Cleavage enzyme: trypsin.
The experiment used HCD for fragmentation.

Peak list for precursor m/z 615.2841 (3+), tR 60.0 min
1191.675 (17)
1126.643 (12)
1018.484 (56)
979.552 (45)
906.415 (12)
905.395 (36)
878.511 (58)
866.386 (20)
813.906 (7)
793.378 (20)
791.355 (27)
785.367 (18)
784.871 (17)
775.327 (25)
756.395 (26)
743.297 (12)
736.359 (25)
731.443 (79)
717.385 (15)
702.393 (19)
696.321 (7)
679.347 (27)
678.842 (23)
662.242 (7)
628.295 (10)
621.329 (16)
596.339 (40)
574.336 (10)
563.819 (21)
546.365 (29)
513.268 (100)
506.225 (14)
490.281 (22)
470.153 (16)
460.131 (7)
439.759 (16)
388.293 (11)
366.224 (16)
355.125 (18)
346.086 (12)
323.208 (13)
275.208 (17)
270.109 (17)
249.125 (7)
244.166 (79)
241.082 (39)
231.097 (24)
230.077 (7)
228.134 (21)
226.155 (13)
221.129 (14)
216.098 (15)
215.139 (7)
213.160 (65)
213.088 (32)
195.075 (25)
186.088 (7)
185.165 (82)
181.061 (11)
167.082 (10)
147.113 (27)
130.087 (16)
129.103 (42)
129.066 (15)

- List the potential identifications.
  EENDDDFTFGQSALKK [0.99]

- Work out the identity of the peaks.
  129.103 (y1-H2O), 130.087 (y1-NH3), 147.113 (y1), 231.097 (a2), 241.082 (b2-H2O), 275.208 (y2), 346.086 (int DDD), 355.125 (b3-H2O), 366.224 (y7^2), 388.293 (y3), 439.759 (y8^2), 460.131 (int NDDD), 470.153 (b4-H2O), 490.281 (y9^2), 546.365 (y5), 563.819 (y10^2), 621.329 (y11^2), 678.842 (y12^2), 679.347 (y12^2 isotope), 731.443 (y7), 736.359 (y13^2), 784.871 (y14-NH3^2), 785.367 (y14-NH3^2 isotope), 793.378 (y14^2), 878.511 (y8), 979.552 (y9), 1126.643 (y10)

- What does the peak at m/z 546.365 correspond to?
  That peak, m/z 546.365, is y5: the last 5 residues (SALKK), charge 1+.